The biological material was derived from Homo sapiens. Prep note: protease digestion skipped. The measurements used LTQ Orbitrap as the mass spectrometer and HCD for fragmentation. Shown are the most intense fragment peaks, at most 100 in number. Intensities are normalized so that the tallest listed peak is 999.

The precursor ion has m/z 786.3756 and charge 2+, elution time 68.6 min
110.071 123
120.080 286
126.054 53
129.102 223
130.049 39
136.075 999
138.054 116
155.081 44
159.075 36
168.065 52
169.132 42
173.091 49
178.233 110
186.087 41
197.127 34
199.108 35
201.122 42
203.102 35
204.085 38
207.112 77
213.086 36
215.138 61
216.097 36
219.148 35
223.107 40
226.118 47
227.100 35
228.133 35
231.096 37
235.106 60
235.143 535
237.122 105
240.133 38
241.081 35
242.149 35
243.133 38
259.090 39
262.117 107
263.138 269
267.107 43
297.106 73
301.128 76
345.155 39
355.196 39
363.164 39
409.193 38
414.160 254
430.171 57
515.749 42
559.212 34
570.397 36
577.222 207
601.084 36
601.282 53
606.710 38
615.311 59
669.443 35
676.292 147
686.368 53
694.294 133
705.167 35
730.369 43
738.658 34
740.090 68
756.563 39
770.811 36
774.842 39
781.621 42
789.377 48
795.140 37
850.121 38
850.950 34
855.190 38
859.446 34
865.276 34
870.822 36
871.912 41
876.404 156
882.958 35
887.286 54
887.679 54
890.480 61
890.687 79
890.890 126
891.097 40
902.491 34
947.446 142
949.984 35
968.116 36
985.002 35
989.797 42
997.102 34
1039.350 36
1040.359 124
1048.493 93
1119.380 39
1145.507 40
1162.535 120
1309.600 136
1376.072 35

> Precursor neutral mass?
1570.737 Da, found by subtracting 1.00728 from the m/z and multiplying the difference by 2.

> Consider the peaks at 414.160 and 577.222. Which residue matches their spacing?
A gap of 163.062 fits tyrosine (Y), residue mass 163.063.

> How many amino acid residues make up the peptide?
Number of residues: 13.

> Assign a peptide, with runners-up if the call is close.
1) YVFNTASLVYHEE | firm, 99%

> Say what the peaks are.
- 136.075: imm. Y
- 235.143: a2
- 120.080: imm. F
- 263.138: b2
- 414.160: y3
- 577.222: y4
- 876.404: y7
- 676.292: y5
- 947.446: y8
- 1309.600: y11
- 110.071: imm. H
- 1162.535: y10
- 262.117: internal FN
- 1048.493: y9
- 301.128: internal YH
- 430.171: internal YHE
- 173.091: internal TA
- 789.377: y6
- 155.081: internal TA-H2O
- 267.107: internal HE
- 201.122: internal SL
- 515.749: y9-H2O²⁺
- 1145.507: y10-NH3
- 259.090: y2-H2O
- 130.049: y1-H2O
- 345.155: internal FNT-H2O
- 363.164: internal FNT
- 159.075: internal AS
- 216.097: internal NT
- 559.212: y4-H2O

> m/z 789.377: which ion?
The annotation at m/z 789.377 is y6, which stands for the last 6 residues (LVYHEE), charge 1+.

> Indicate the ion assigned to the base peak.
Peak m/z 136.075 -> imm. Y: the immonium ion of tyrosine.